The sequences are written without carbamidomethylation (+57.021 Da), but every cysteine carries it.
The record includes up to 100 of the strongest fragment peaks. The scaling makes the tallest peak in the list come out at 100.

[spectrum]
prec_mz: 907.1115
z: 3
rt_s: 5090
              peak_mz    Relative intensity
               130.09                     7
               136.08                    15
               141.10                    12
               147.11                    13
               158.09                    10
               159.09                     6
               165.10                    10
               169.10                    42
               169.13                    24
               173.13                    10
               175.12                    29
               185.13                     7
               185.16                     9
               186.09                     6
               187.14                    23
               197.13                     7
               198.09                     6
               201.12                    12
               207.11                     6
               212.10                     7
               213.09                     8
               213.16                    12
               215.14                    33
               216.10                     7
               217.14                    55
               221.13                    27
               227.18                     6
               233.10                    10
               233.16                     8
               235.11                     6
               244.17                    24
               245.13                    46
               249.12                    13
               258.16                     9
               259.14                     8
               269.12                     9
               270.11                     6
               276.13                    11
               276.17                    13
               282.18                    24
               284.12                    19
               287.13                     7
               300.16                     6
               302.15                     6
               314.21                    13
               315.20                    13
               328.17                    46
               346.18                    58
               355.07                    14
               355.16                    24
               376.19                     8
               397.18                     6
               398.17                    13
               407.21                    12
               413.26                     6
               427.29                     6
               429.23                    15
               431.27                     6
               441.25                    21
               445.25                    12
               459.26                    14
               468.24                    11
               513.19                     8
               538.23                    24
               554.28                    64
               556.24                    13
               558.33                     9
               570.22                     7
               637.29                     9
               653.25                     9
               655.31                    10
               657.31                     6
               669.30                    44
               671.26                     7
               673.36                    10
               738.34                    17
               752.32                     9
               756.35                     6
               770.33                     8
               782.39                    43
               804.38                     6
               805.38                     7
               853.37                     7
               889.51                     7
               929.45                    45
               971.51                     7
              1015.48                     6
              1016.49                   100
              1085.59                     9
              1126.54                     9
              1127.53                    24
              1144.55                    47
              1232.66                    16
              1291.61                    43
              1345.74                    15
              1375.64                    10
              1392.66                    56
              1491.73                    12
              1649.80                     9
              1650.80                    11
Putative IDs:
  IMTLVDPNGQGTVTFQSFIDFMTR with an M+1 precursor [55%]
  IMTLVDPN[+0.9840]GQGTVTFQSFIDFMTR [30%]
  something else [15%]
Precursor neutral mass: 2718.313 Da (M+1 peak)
Marked peaks under the best match:
  158.09 y1-NH3
  173.13 internal TV-CO
  175.12 y1
  185.16 internal LV-CO
  186.09 internal GQ
  187.14 internal TL-CO
  197.13 internal TL-H2O
  198.09 internal QS-H2O
  201.12 internal TV
  207.11 internal SF-CO
  212.10 internal PN
  213.09 internal DP
  213.16 internal LV
  215.14 internal TL
  216.10 internal QS
  217.14 a2
  221.13 internal TF-CO
  233.10 internal MT
  235.11 internal SF
  245.13 b2
  249.12 internal TF
  258.16 y2-H2O
  259.14 y2-NH3
  269.12 internal PNG
  276.13 internal FQ
  276.17 y2
  287.13 internal QGT
  314.21 internal TLV
  328.17 b3-H2O
  346.18 b3
  376.19 internal FID
  397.18 internal PNGQ
  407.21 y3
  429.23 internal TLVD
  431.27 a4
  441.25 b4-H2O
  445.25 internal MTLV
  459.26 b4
  554.28 y4
  558.33 b5
  669.30 y5
  673.36 b6
  782.39 y6
  929.45 y7
  1016.49 y8
  1127.53 y9-NH3
  1144.55 y9
  1291.61 y10
  1375.64 y11-NH3
  1392.66 y11
  1491.73 y12
  1649.80 y14
  1650.80 y14 isotope

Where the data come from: Sample origin: Homo sapiens. Sample details: clinical group: histologically normal; time: fetal; material: heart; extract: SDS-PAGE gel protein fractionation; method: gel fractionation, LTQ Orbitrap Velos; fraction: 10. Protease: trypsin. Fragmentation was done with HCD.